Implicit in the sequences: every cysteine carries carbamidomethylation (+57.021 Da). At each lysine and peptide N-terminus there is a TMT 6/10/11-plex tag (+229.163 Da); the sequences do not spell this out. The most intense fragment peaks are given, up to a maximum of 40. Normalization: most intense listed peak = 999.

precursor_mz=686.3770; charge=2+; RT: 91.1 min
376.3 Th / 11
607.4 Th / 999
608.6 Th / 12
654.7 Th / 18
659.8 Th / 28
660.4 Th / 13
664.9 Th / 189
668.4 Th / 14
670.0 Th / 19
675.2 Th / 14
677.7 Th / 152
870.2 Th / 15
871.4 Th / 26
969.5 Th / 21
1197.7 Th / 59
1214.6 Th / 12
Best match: NYYSLVLDR
Probability correct: 90%
Runners-up: none
Mods: only the fixed ones
Calculated monoisotopic mass: 1370.7397 Da
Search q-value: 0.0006
Protein's organism: Mus musculus
Ions assigned:
969.5  b6
1197.7  b8

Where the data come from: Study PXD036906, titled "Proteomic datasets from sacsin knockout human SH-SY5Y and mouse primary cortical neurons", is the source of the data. Organism(s): Mus musculus. The protease here was trypsin. Fragmentation method: CID. Low-resolution MS/MS; allow 0.5 m/z on fragment masses.